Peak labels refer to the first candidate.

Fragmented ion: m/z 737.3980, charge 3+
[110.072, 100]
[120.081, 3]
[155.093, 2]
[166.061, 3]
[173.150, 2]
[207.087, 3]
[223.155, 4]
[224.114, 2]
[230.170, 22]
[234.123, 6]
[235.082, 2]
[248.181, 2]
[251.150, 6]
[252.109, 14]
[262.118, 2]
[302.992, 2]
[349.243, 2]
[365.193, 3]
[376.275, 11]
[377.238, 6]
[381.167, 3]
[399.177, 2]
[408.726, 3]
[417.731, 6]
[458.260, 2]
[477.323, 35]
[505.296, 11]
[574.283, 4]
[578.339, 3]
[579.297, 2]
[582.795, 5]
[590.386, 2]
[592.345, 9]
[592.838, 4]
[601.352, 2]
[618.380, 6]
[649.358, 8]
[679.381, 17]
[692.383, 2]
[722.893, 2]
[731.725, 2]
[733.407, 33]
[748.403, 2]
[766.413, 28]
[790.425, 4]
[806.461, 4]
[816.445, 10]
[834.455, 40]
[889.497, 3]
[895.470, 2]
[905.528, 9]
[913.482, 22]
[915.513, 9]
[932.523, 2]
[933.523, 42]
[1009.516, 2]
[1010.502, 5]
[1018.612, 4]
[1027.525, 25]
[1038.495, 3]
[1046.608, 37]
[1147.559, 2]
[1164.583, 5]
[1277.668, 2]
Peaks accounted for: 376.275 -> y1; 477.323 -> y2; 592.345 -> y3; 679.381 -> y4; 766.413 -> y5; 913.482 -> y6; 1027.525 -> y7; 1164.583 -> y8; 582.795 -> y8^2; 1277.668 -> y9; 377.238 -> b1; 505.296 -> b2; 618.380 -> b3; 733.407 -> b4; 834.455 -> b5; 933.523 -> b6; 1046.608 -> b7; 649.358 -> b9^2; 722.893 -> b10^2; 748.403 -> y5-H2O; 895.470 -> y6-H2O; 1009.516 -> y7-H2O; 1010.502 -> y7-NH3; 1147.559 -> y8-NH3; 574.283 -> y8-NH3^2; 601.352 -> b3-NH3; 816.445 -> b5-H2O; 915.513 -> b6-H2O; 349.243 -> a1; 590.386 -> a3; 806.461 -> a5; 905.528 -> a6; 1018.612 -> a7; 731.725 -> parent-NH3^3; 223.155 -> LH-CO internal; 224.114 -> HN-CO internal; 234.123 -> NF-CO internal; 251.150 -> LH internal; 252.109 -> HN internal; 262.118 -> NF internal; 365.193 -> LHN internal; 399.177 -> HNF internal; 110.072 -> immonium H; 120.081 -> immonium F; 230.170 -> whole tag
Sequences that fit:
  (tmt)-FQLDTVLHNFSSDTK(tmt): very high, 99%
Modified residues: a TMT 6/10/11-plex tag on the N-terminus and a TMT 6/10/11-plex tag on K15; Calculated monoisotopic mass: 2209.1785 Da; Precursor mass error: -2.9 ppm; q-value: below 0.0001; Protein's organism: Equus caballus; Observed mass: 2209.172 Da

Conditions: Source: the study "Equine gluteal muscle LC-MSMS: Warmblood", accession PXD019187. Species sampled: Equus caballus. Conditions of this sample: strain: Warmblood; material: gluteus medius muscle; mixed groups: myofibrillar myopathy and control horses in one TMT10 set; extract: RIPA buffer protein extract, tryptic peptides. Digestion enzyme: trypsin. Measurements were performed with Q Exactive HF as the instrument.